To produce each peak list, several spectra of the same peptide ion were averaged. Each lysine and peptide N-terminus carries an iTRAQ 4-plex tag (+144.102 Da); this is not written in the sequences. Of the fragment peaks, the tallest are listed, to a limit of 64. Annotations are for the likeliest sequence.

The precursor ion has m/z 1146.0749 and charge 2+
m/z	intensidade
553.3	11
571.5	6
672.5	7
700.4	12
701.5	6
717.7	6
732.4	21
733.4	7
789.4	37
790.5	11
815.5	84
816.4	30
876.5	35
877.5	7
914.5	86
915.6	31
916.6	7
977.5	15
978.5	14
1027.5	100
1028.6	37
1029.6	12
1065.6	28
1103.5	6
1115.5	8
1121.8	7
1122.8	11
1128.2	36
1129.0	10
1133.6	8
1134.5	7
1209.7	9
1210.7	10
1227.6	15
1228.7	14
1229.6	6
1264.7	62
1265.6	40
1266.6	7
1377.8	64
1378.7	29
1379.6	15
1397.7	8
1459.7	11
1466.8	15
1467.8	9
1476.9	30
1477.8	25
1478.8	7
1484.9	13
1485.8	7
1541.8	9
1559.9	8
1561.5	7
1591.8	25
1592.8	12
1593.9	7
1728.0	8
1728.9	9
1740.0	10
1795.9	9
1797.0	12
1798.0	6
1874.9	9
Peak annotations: y7 732.4, y8 +G 789.4, y9 +S 876.5, y10 +T 977.5, y13 +LSS 1264.7, y14 +L 1377.8, y15 +V 1476.9, y16 +D 1591.8, y18 +GF 1795.9, b4 553.3, b5 +F 700.4, b6 +D 815.5, b7 +V 914.5, b8 +L 1027.5, b10 +LS 1227.6, b14 1559.9, b16 +PA 1728.0, b17 +F 1874.9, y12-H2O 1133.6, b10-H2O 1209.7, b12-H2O 1397.7, b13-H2O 1484.9, b14-H2O 1541.8, a5 672.5, b5 isotope 701.5, y7 isotope 733.4, y8 isotope 790.5, b6 isotope 816.4, y9 isotope 877.5, b7 isotope 915.6, b8 isotope 1028.6, b10 isotope 1228.7, y13 isotope 1265.6, y14 isotope 1378.7, y15 isotope 1477.8, y16 isotope 1592.8, b16 isotope 1728.9, y18 isotope 1797.0
Ranked matches:
#1 TSYGFDVLLSSTSGPAFNAGR [0.99]
Chemical formula: C99[13C]3H155N26[15N]O33
Calculated monoisotopic mass: 2290.1352 Da
Matched intensity: 77%
Bonds covered: 13 of 20
From protein: Photosystem I P700 chlorophyll a apoprotein A2 (psaB, P56767)
Protein positions: 470-490
Stretches of unproven order: T1-Y3, L9-S10, P15-A16, N18-R21

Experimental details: Organism of origin: Arabidopsis thaliana. The method of fragmentation was CID. Low-resolution MS/MS; allow 0.5 m/z on fragment masses.